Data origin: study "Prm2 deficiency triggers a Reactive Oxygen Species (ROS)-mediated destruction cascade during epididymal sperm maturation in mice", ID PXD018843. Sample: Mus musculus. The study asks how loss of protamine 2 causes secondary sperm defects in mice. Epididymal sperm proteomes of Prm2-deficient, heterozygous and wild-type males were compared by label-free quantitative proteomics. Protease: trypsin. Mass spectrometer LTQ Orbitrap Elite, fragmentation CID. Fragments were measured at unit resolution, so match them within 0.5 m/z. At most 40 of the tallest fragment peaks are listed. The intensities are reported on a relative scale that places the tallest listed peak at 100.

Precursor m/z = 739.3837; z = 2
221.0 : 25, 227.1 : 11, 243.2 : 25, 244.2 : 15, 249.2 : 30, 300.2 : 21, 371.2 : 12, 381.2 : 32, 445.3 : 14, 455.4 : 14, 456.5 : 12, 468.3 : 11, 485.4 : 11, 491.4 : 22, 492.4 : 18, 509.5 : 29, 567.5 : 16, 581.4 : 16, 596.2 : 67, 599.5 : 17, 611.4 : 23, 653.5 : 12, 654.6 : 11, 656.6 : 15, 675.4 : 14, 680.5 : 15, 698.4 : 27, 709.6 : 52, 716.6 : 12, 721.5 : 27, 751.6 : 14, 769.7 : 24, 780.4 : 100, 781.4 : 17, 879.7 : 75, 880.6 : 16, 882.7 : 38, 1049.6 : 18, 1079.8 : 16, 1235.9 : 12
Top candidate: IEGEGLVALSQSM[Oxidation]K
Match confidence: very high
Molecular formula: C62H108N16O23S; Cleavages seen: 9 of 13; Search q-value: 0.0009; Protein match: Leucine-rich repeat-containing protein 34 (Lrrc34, Q9DAM1); Observed mass: 1476.753 Da
What each peak is: 243.2 (b2), 300.2 (b3), 381.2 (y3), 468.3 (b5-H2O), 509.5 (y4), 581.4 (b6-H2O), 596.2 (y5), 599.5 (b6), 680.5 (b7-H2O), 698.4 (b7), 709.6 (y6), 751.6 (b8-H2O), 769.7 (b8), 780.4 (y7), 781.4 (y7+i), 879.7 (y8), 880.6 (y8+i), 882.7 (b9), 1049.6 (y10), 1079.8 (b11-H2O), 1235.9 (y12)